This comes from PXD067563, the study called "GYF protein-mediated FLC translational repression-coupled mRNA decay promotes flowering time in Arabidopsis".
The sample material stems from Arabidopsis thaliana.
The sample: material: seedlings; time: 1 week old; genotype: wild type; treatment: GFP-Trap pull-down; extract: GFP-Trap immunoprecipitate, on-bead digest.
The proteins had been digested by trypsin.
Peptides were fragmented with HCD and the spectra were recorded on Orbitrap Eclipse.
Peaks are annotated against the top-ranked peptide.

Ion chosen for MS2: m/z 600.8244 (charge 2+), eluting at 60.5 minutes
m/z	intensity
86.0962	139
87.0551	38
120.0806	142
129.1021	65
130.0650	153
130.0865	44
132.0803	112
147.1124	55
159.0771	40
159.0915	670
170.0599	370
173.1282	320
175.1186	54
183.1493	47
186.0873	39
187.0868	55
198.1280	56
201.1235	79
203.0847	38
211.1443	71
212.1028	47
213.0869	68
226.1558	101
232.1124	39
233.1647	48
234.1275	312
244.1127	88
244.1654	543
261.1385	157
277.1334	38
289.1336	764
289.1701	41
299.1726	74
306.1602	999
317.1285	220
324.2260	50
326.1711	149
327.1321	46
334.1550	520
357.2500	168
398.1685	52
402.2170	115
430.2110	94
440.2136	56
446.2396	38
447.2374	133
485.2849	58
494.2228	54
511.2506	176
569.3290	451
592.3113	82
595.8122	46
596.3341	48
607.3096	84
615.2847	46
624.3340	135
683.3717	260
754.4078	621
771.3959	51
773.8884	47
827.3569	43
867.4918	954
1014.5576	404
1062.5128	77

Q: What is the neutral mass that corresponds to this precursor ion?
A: It comes to 1199.634 Da, via (m/z − 1.00728) × 2.

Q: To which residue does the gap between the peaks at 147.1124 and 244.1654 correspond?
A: Taking the difference yields 97.0530, in agreement with proline (P), residue mass 97.0528.

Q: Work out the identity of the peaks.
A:
147.1124,y1 +K
244.1654,y2 +P
357.2500,y3 +L
569.3290,y5 +PD
683.3717,y6 +N
754.4078,y7 +A
867.4918,y8 +L
1014.5576,y9 +F
334.1550,b2 +WF
447.2374,b3 +L
129.1021,y1-H2O
130.0865,y1-NH3
226.1558,y2-H2O
306.1602,a2
592.3113,parent-NH3^2
183.1493,internal LP-CO
186.0873,internal AN
211.1443,internal LP
212.1028,internal NP
213.0869,internal PD
299.1726,internal LAN
326.1711,internal PDL
327.1321,internal NPD
398.1685,internal ANPD
440.2136,internal NPDL
446.2396,internal FLAN
86.0962,imm(L/I)
87.0551,imm(N)
120.0806,imm(F)
159.0915,imm(W)

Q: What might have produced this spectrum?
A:
1) WFLANPDLPK [near certain]

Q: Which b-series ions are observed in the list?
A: b2 and b3.

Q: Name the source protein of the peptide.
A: 12-oxophytodienoate reductase 1 (OPR1, Q8LAH7), residues 328 to 337; it is shared, with other genes numbering 1.